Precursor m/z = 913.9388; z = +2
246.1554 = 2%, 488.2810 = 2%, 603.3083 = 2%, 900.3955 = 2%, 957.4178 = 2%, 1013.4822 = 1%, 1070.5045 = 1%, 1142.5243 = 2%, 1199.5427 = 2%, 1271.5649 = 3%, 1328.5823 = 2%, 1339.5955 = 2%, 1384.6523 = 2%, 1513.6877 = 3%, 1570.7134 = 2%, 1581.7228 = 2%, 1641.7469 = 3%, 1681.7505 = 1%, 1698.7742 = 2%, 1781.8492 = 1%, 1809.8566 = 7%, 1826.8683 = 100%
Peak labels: 246.1554 [y2], 488.2810 [y4], 603.3083 [y5], 900.3955 [y7], 1013.4822 [y8], 1142.5243 [y9], 1271.5649 [y10], 1384.6523 [y11], 1513.6877 [y12], 1641.7469 [y13], 1339.5955 [b10], 1581.7228 [b12], 1826.8683 [parent]
Proposed peptide: (cam)-KQELEEIC(cam)HDLEAR, low, 50% or K(cam)QELEEIC(cam)HDLEAR, very low, 15% or none of these, very low, 35%
The peaks do not settle the modification site.
Observed mass: 1825.863 Da

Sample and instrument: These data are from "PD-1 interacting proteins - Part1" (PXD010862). This one is from Mus musculus. Sample details: material: CD4+ effector T cells; extract: Strep-Tactin affinity purification of PD-1 complexes. Digestion of the proteins employed trypsin. The experiment used Orbitrap Fusion Lumos as its mass spectrometer. These are deconvoluted peaks, so an ion of higher charge, the precursor included, can appear at its 1+ m/z.